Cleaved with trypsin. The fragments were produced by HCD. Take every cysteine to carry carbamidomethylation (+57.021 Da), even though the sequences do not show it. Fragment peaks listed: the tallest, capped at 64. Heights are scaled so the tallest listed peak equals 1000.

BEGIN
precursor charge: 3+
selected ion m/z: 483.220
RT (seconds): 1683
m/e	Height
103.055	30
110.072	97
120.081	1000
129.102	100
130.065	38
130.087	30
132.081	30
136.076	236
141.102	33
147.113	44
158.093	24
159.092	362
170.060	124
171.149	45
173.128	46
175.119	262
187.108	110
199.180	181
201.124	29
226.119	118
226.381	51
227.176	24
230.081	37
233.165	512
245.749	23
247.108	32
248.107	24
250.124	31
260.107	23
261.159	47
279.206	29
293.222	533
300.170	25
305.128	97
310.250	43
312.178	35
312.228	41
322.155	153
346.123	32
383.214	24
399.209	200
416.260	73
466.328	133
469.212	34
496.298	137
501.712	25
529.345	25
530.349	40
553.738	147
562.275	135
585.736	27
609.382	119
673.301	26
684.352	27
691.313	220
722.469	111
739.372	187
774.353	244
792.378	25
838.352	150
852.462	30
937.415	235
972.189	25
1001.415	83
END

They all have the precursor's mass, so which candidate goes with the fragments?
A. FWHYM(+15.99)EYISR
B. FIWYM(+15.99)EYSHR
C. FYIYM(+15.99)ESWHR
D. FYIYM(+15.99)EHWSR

B, sequence FIWYM(+15.99)EYSHR. How many b and y ions does each candidate match? 1 for A, 8 for B, 2 for C and 1 for D.

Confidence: confident
Fragment matches:
110.072: immonium H
120.081: immonium F
136.076: immonium Y
158.093: y1-17
159.092: immonium W
175.119: y1
233.165: a2
261.159: b2
300.170: IW internal
312.178: y2
399.209: y3
562.275: y4
585.736: y8-17(2+)
673.301: y5-18
691.313: y5
774.353: y6-64
838.352: y6
937.415: y7-64
1001.415: y7